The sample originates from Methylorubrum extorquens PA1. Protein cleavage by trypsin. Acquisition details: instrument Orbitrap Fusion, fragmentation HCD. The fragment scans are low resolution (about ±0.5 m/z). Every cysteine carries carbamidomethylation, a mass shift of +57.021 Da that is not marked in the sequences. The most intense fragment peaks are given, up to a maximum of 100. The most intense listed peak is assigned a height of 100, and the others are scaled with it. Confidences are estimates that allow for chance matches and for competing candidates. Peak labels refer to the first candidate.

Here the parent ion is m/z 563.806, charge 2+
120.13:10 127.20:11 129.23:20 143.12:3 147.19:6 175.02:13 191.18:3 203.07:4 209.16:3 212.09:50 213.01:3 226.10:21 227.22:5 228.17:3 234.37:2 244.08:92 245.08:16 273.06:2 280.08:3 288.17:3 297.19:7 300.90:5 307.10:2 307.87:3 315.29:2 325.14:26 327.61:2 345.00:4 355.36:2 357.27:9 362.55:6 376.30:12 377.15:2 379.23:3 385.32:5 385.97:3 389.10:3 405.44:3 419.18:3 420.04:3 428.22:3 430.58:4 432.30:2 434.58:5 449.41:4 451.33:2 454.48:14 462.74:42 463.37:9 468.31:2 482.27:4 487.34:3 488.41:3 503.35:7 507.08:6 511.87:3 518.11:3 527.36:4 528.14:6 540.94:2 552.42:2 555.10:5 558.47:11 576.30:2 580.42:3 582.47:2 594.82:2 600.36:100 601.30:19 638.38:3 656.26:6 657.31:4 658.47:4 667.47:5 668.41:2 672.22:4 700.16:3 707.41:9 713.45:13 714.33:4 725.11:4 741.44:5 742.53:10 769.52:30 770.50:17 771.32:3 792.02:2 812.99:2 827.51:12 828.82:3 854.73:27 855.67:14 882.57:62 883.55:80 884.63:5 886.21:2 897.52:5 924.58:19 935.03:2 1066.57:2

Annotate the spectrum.
175.02,a(2)+ or y(1)+
203.07,b(2)+
357.27,y(7)++
432.30,y(4)+
462.74,y(9)++
503.35,y(5)+
527.36,b(5)+
600.36,y(6)+
601.30,y(6)+ isotope
713.45,y(7)+
714.33,y(7)+ isotope
827.51,y(8)+
924.58,y(9)+

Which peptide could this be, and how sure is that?
AMPNLPASIGR, probability 99%

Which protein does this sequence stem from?
Pyrroline-5-carboxylate reductase (proC, A0AAX3WC11), residues 125 to 135.

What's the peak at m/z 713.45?
m/z 713.45, ion y(7)+, the last 7 residues (LPASIGR), charge 1+.